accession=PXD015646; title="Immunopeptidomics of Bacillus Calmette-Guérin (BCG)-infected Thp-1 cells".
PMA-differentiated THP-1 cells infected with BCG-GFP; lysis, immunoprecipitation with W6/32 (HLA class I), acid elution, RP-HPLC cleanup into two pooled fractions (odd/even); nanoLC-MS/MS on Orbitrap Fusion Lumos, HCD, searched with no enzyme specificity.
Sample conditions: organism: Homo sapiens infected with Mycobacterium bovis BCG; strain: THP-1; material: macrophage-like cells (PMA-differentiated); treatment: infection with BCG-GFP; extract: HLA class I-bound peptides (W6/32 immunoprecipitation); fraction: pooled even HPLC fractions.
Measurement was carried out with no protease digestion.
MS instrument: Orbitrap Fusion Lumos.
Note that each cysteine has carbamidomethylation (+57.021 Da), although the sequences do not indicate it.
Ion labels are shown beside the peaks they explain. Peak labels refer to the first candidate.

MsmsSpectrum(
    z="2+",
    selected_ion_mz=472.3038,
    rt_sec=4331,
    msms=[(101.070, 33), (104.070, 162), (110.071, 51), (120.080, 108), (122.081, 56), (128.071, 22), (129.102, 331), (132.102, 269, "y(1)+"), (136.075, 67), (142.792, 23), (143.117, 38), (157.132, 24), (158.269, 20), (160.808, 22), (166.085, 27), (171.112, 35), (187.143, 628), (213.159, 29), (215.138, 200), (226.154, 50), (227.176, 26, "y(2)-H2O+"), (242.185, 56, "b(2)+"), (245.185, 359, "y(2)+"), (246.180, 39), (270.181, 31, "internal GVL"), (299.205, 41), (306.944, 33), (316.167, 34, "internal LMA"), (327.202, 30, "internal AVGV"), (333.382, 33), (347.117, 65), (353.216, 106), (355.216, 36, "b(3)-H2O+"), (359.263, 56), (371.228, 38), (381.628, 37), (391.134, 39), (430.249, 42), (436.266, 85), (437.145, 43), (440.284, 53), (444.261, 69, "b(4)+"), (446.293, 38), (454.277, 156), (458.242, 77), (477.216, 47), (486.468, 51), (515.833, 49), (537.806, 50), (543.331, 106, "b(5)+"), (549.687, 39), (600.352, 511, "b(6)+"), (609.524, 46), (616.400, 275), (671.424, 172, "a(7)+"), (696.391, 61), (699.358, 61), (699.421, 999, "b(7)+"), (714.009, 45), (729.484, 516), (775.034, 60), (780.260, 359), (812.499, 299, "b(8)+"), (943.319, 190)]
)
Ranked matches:
#1 KLMAVGVLL (confidence 0.99)
Molecular formula: C44H82N10O10S
Calculated mass: 942.5936 Da
Precursor error: -0.6 ppm
Source protein: Sorting nexin-19 (SNX19, Q92543)
Location: 28-36
Measured neutral mass: 942.593 Da
Order not shown by the fragments: K1-L2, M3-A4